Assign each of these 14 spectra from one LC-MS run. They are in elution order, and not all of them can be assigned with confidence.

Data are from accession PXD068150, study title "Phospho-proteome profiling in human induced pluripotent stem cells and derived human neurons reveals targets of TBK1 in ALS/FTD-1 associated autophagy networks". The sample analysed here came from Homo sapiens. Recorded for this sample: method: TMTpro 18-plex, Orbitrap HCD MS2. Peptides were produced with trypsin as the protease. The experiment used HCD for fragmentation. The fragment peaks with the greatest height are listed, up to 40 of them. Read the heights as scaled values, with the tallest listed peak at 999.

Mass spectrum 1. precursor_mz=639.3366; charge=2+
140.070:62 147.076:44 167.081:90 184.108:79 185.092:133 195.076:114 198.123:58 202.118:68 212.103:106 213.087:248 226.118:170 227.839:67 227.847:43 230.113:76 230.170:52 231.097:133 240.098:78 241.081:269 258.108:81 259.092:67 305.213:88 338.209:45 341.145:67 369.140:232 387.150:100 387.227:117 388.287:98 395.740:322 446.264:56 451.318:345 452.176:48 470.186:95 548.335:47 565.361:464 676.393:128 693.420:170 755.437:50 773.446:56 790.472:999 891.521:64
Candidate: EEQTPQNK(+304.21) (confidence 0.99)
Molecular formula: C47[13C]7H89N13[15N]2O20 | Explained intensity: 78%
Fragment matches: internal PQ-CO at 198.123 | internal QT-CO at 202.118 | internal QT-H2O at 212.103 | internal PQ at 226.118 | internal QT at 230.113 | a2 at 231.097 | internal EQ-H2O at 240.098 | b2-H2O at 241.081 | internal EQ at 258.108 | b2 at 259.092 | cleaved tag at 305.213 | b3-H2O at 369.140 | b3 at 387.150 | y4-NH3^2 at 387.227 | y4^2 at 395.740 | y5^2 at 446.264 | y1 at 451.318 | b4-H2O at 470.186 | y2-NH3 at 548.335 | y2 at 565.361 | y3-NH3 at 676.393 | y3 at 693.420 | y4-NH3 at 773.446 | y4 at 790.472 | y5 at 891.521

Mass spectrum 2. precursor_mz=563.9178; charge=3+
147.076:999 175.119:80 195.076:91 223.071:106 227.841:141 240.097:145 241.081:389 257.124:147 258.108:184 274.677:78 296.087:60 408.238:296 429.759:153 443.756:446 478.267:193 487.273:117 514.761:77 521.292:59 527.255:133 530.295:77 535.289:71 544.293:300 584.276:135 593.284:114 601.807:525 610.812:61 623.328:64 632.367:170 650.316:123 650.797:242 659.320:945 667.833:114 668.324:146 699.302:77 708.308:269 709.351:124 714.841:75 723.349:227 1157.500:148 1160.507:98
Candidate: (+304.21)-SRTPS(+79.97)ASNDDQQ (confidence 0.95)
Molecular formula: C57[13C]7H106N19[15N]2O30P | Explained intensity: 68% | Specificity: one end was not made by the enzyme
Fragment matches: y1 at 147.076 | y2-H2O at 257.124 | y2-NH3 at 258.108 | b2^2 at 274.677 | b5-H3PO4^2 at 408.238 | b6-H3PO4^2 at 443.756 | b7-H3PO4^2 at 487.273 | b7-H2O^2 at 527.255 | b8-H3PO4^2 at 544.293 | b8-H2O^2 at 584.276 | b8^2 at 593.284 | b9-H3PO4^2 at 601.807 | b3-NH3 at 632.367 | b9^2 at 650.797 | b10-H3PO4^2 at 659.320 | b10-H2O^2 at 699.302 | b10^2 at 708.308 | b11-H3PO4^2 at 723.349

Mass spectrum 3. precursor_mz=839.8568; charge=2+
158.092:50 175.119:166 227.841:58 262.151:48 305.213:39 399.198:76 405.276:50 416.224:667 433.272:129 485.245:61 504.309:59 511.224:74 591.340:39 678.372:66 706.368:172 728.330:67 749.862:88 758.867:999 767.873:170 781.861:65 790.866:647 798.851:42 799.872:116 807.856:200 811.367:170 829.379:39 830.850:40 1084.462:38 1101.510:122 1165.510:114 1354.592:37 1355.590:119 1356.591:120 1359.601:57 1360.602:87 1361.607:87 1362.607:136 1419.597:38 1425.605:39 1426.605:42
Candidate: (+304.21)-QASDM(+15.99)GGES(+79.97)PGSR (confidence 0.99)
Molecular formula: C56[13C]7H105N18[15N]2O29PS | Explained intensity: 50% | Specificity: one end was not made by the enzyme
Fragment matches: y1-NH3 at 158.092 | y1 at 175.119 | y2 at 262.151 | cleaved tag at 305.213 | y4-NH3 at 399.198 | a1 at 405.276 | y4 at 416.224 | b1 at 433.272 | y5-H3PO4 at 485.245 | b2 at 504.309 | b3 at 591.340 | a4 at 678.372 | b4 at 706.368 | y8-H3PO4 at 728.330 | p-H3PO4^2 at 790.866 | p-CH4SO^2 at 807.856 | p-H2O^2 at 830.850 | b9-H3PO4 at 1165.510

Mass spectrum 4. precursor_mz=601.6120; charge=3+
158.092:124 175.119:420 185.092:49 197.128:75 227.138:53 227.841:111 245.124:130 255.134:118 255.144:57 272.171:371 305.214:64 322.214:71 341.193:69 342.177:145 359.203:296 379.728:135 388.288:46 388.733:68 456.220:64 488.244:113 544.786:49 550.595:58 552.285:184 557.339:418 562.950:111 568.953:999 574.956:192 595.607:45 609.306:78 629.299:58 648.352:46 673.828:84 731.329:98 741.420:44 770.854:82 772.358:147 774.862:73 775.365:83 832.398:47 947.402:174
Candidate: (+304.21)-RLS(+79.97)DSENEEPSR (confidence 0.99)
Molecular formula: C63[13C]7H117N20[15N]2O31P | Explained intensity: 56% | Specificity: one end was not made by the enzyme
Fragment matches: y1-NH3 at 158.092 | y1 at 175.119 | internal PS at 185.092 | y2-NH3 at 245.124 | cleaved tag at 305.214 | b3-H3PO4^2 at 322.214 | y3-H2O at 341.193 | y3-NH3 at 342.177 | y3 at 359.203 | b4-H3PO4^2 at 379.728 | y4 at 488.244 | b7-H3PO4^2 at 544.786 | p-H3PO4^3 at 568.953 | p-H2O^3 at 595.607 | b8-H3PO4^2 at 609.306 | b9-H3PO4^2 at 673.828 | y6 at 731.329 | y8 at 947.402

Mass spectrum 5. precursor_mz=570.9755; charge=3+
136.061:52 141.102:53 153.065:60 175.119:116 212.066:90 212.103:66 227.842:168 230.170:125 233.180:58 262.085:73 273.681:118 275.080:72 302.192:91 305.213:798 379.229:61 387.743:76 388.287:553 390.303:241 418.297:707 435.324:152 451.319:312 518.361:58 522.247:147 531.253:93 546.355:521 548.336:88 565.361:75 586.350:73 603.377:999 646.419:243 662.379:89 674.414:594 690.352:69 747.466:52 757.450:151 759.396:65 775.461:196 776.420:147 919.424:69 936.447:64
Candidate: (+304.21)-LQGATC(+57.02)NN(-17.03)NK(+304.21) (confidence 0.35); or (+304.21)-LQGATC(+57.02)N(-17.03)NNK(+304.21) (confidence 0.30); or (+304.21)-LQGATC(+57.02)NNN(-17.03)K(+304.21) (confidence 0.05)
Fragment matches for the leading candidate: internal NN(-17.03) at 212.066 | internal TC(+57.02) at 262.085 | internal C(+57.02)N at 275.080 | cleaved tag at 305.213 | a1 at 390.303 | b1 at 418.297 | y1 at 451.319 | a2 at 518.361 | b2 at 546.355 | y2-NH3 at 548.336 | y2 at 565.361 | b3-NH3 at 586.350 | b3 at 603.377 | a4 at 646.419 | y3 at 662.379 | b4 at 674.414 | a5 at 747.466 | b5-H2O at 757.450 | y4-NH3 at 759.396 | b5 at 775.461 | y4 at 776.420 | y5-NH3 at 919.424 | y5 at 936.447

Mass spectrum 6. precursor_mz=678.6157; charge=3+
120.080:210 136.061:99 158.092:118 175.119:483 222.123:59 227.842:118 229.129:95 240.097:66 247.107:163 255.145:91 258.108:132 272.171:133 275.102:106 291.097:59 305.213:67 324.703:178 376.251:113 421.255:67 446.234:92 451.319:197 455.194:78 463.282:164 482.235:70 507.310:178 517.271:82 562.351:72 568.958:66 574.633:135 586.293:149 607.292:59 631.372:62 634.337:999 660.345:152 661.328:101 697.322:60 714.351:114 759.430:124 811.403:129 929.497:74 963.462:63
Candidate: (+304.21)-ASVS(+79.97)QTS(+79.97)PQS(+79.97)ASSPR (confidence 0.70); or (+304.21)-ASVSQT(+79.97)S(+79.97)PQS(+79.97)ASSPR (confidence 0.15); or (+304.21)-ASVS(+79.97)QT(+79.97)SPQS(+79.97)ASSPR (confidence 0.05)
Fragment matches for the leading candidate: y1-NH3 at 158.092 | y1 at 175.119 | y2-NH3 at 255.145 | y2 at 272.171 | cleaved tag at 305.213 | b1 at 376.251 | y4 at 446.234 | y8^2 at 455.194 | b2 at 463.282 | y5 at 517.271 | b3 at 562.351 | y6-H3PO4 at 586.293 | b4-H3PO4 at 631.372 | y7-H3PO4 at 714.351 | b5-H3PO4 at 759.430 | y8-H3PO4 at 811.403

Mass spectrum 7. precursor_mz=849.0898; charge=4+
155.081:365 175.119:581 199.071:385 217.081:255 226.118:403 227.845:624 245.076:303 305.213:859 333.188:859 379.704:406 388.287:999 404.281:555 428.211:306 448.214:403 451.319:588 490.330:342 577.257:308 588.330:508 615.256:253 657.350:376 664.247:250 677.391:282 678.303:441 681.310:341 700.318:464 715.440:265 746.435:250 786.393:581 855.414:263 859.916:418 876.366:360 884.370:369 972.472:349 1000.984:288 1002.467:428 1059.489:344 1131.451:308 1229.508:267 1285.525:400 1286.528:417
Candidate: (+304.21)-VS(+79.97)DS(+79.97)ESEGPQK(+304.21)GPAS(+79.97)DS(+79.97)ETEDASR (confidence 0.55); or (+304.21)-VS(+79.97)DS(+79.97)ES(+79.97)EGPQK(+304.21)GPASDS(+79.97)ETEDASR (confidence 0.20); or (+304.21)-VS(+79.97)DSES(+79.97)EGPQK(+304.21)GPAS(+79.97)DS(+79.97)ETEDASR (confidence 0.10)
Fragment matches for the leading candidate: y1 at 175.119 | internal GPA at 226.118 | cleaved tag at 305.213 | y3 at 333.188 | b1 at 404.281 | y4 at 448.214 | y5 at 577.257 | b3-H3PO4 at 588.330 | y6 at 678.303 | internal GPQK(+304.21) at 715.440 | y8-H3PO4 at 876.366 | b5-H3PO4 at 884.370

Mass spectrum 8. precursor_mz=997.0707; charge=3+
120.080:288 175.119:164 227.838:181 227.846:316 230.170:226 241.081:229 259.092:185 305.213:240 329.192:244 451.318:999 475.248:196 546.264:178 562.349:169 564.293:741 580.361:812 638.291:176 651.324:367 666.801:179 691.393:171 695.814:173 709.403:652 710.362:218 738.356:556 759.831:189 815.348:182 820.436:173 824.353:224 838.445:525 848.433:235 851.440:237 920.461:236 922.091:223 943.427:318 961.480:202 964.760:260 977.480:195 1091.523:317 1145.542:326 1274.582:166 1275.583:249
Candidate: (+304.21)-GSDSSLS(+79.97)GNS(+79.97)DGGEEFC(+57.02)EEEK(+304.21) as its M+1 isotope (confidence 0.99)
Molecular formula: C102[13C]14H182N26[15N]4O55P2S | Explained intensity: 68%
Fragment matches: F immonium at 120.080 | internal EE-H2O at 241.081 | internal EE at 259.092 | cleaved tag at 305.213 | y1 at 451.318 | y2-H2O at 562.349 | b3 at 564.293 | y2 at 580.361 | b4 at 651.324 | y3-H2O at 691.393 | y3 at 709.403 | a5 at 710.362 | b5 at 738.356 | y4-H2O at 820.436 | y4 at 838.445 | b6 at 851.440 | b7-H3PO4 at 920.461 | b8-H3PO4 at 977.480 | b9-H3PO4 at 1091.523 | y6 at 1145.542 | y7 at 1274.582 | y7 M+1 at 1275.583

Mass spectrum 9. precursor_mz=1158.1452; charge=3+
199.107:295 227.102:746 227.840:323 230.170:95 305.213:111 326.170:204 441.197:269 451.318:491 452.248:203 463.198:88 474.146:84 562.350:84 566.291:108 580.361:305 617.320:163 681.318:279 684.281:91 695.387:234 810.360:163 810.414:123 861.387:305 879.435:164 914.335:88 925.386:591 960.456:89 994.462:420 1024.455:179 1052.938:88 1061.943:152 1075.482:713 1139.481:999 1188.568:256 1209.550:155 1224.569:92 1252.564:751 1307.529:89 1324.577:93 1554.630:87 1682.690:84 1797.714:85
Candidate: (+304.21)-M(+15.99)GGDEDVDLPEVDGADDDSQDS(+79.97)DDEK(+304.21) (confidence 0.99)
Molecular formula: C123[13C]14H213N30[15N]4O66PS | Explained intensity: 91% | Specificity: one end was not made by the enzyme
Fragment matches: internal PE-CO at 199.107 | internal PE at 227.102 | cleaved tag at 305.213 | internal DLP at 326.170 | internal PEVD at 441.197 | y1 at 451.318 | b1 at 452.248 | y2-H2O at 562.350 | b3 at 566.291 | y2 at 580.361 | b4-CH4SO at 617.320 | b4 at 681.318 | y3 at 695.387 | b5 at 810.360 | y4 at 810.414 | b6-CH4SO at 861.387 | y5-H3PO4 at 879.435 | b6 at 925.386 | b7-CH4SO at 960.456 | y6-H3PO4 at 994.462 | b7 at 1024.455 | y17-H3PO4^2 at 1061.943 | b8-CH4SO at 1075.482 | b8 at 1139.481 | b9-CH4SO at 1188.568 | y8-H3PO4 at 1209.550 | a9 at 1224.569 | b9 at 1252.564 | y8 at 1307.529 | y9-H3PO4 at 1324.577 | y11-H3PO4 at 1554.630 | y13-H3PO4 at 1682.690 | y14-H3PO4 at 1797.714

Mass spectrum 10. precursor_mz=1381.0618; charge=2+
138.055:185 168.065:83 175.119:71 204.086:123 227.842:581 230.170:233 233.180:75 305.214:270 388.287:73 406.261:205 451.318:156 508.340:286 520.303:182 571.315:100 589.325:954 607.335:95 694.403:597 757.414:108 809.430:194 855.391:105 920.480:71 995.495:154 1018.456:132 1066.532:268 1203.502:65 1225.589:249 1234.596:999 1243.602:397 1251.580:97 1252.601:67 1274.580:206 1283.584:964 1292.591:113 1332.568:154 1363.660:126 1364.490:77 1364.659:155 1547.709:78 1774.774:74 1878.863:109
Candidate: (+304.21)-TNS(+79.97)PAYS(+79.97)DIS(+79.97)DAGEDGEGK(+304.21) (confidence 0.90)
Molecular formula: C93[13C]14H170N23[15N]4O51P3 | Explained intensity: 43%
Fragment matches: cleaved tag at 305.214 | b1 at 406.261 | y1 at 451.318 | y2 at 508.340 | b2 at 520.303 | b3-H3PO4 at 589.325 | y4 at 694.403 | b5-H3PO4 at 757.414 | y5 at 809.430 | b5 at 855.391 | b6-H3PO4 at 920.480 | y7 at 995.495 | b6 at 1018.456 | y8 at 1066.532 | y11-H3PO4 at 1363.660 | y11-H3PO4 M+1 at 1364.659

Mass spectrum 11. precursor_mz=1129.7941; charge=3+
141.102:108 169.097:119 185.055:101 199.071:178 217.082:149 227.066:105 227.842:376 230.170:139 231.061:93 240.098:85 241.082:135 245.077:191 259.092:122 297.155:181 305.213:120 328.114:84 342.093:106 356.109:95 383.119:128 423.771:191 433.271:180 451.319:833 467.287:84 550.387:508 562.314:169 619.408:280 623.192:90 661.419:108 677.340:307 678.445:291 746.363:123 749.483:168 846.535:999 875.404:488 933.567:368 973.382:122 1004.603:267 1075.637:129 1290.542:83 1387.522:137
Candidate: (+304.21)-QEDS(+79.97)ESS(+79.97)EEES(+79.97)DSEEAAASPAQVK(+304.21) (confidence 0.30); or (+304.21)-QEDS(+79.97)ESS(+79.97)EEESDS(+79.97)EEAAASPAQVK(+304.21) (confidence 0.30); or (+304.21)-QEDS(+79.97)ES(+79.97)SEEES(+79.97)DSEEAAASPAQVK(+304.21) (confidence 0.20); or (+304.21)-QEDS(+79.97)ES(+79.97)SEEESDS(+79.97)EEAAASPAQVK(+304.21) (confidence 0.15)
Fragment matches for the leading candidate: internal PA-CO at 141.102 | internal PA at 169.097 | internal ES-H2O at 199.071 | internal ES at 217.082 | internal ED-H2O at 227.066 | internal EE-H2O at 241.082 | internal ED at 245.077 | internal EE at 259.092 | internal PAQ at 297.155 | cleaved tag at 305.213 | y5^2 at 423.771 | b1 at 433.271 | y1 at 451.319 | y6^2 at 467.287 | y2 at 550.387 | b2 at 562.314 | y3-NH3 at 661.419 | b3 at 677.340 | y3 at 678.445 | b4-H3PO4 at 746.363 | y4 at 749.483 | y5 at 846.535 | b5-H3PO4 at 875.404 | y6 at 933.567 | b5 at 973.382 | y7 at 1004.603 | y8 at 1075.637 | b9-H3PO4 at 1387.522

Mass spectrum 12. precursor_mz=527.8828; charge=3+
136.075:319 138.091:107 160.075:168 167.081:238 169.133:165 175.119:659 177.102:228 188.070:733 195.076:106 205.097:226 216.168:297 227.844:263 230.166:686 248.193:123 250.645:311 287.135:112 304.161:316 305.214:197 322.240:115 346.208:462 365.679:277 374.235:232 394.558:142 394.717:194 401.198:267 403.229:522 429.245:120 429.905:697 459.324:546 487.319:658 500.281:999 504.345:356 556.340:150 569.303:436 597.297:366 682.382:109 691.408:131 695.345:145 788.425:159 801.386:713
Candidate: (+304.21)-S(+79.97)LS(+79.97)YS(+79.97)PVER (confidence 0.60); or (+304.21)-S(+79.97)LSY(+79.97)S(+79.97)PVER (confidence 0.30)
Fragment matches for the leading candidate: Y immonium at 136.075 | y1 at 175.119 | y4^2 at 250.645 | y2-NH3 at 287.135 | y2 at 304.161 | cleaved tag at 305.214 | y3 at 403.229 | b2-H3PO4 at 487.319 | y4 at 500.281 | y5-H3PO4 at 569.303

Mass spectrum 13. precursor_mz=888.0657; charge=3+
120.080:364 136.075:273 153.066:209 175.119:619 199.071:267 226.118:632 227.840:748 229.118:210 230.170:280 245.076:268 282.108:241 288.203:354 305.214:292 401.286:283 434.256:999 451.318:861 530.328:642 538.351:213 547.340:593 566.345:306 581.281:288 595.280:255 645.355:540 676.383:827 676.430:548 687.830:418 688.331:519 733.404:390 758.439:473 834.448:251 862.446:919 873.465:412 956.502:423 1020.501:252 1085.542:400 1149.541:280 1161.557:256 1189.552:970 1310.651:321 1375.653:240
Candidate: (+304.21)-ELEGEES(+79.97)EPQEM(+15.99)DIDEILR as its M+1 isotope (confidence 0.99)
Molecular formula: C101[13C]7H175N24[15N]2O47PS | Explained intensity: 70%
Fragment matches: y1 at 175.119 | internal PQ at 226.118 | internal DI at 229.118 | internal DE at 245.076 | y2 at 288.203 | cleaved tag at 305.214 | y3 at 401.286 | b1 at 434.256 | y4 at 530.328 | b2 at 547.340 | y5 at 645.355 | b3 at 676.383 | y11^2 at 687.830 | y11^2 M+1 at 688.331 | b4 at 733.404 | y6 at 758.439 | a5 at 834.448 | b5 at 862.446 | y7 at 873.465 | y8-CH4SO at 956.502 | y8 at 1020.501 | y9-CH4SO at 1085.542 | y9 at 1149.541 | b8-H3PO4 at 1189.552 | y11-CH4SO at 1310.651

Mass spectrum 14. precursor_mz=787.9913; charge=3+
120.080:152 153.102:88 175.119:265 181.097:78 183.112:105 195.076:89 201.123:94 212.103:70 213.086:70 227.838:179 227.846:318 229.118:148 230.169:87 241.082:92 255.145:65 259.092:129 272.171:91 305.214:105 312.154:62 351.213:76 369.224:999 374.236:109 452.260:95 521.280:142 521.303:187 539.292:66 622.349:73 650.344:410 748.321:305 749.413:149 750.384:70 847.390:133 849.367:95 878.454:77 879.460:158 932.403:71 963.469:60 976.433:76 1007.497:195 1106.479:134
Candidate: (+304.21)-S(+79.97)FEVEEVET(+79.97)PNST(+79.97)PPR (confidence 0.95)
Molecular formula: C86[13C]7H148N21[15N]2O42P3 | Explained intensity: 68%
Fragment matches: F immonium at 120.080 | y1 at 175.119 | internal EV-CO at 201.123 | internal PN at 212.103 | internal EV at 229.118 | internal EE-H2O at 241.082 | y2-NH3 at 255.145 | internal EE at 259.092 | y2 at 272.171 | cleaved tag at 305.214 | y3-H2O at 351.213 | y3 at 369.224 | y4-H3PO4 at 452.260 | b2-H3PO4 at 521.303 | y5-H3PO4 at 539.292 | b3-H3PO4 at 650.344 | b3 at 748.321 | b4-H3PO4 at 749.413 | y7-H3PO4 at 750.384 | b4 at 847.390 | b5-H3PO4 at 878.454 | b5 at 976.433 | b6-H3PO4 at 1007.497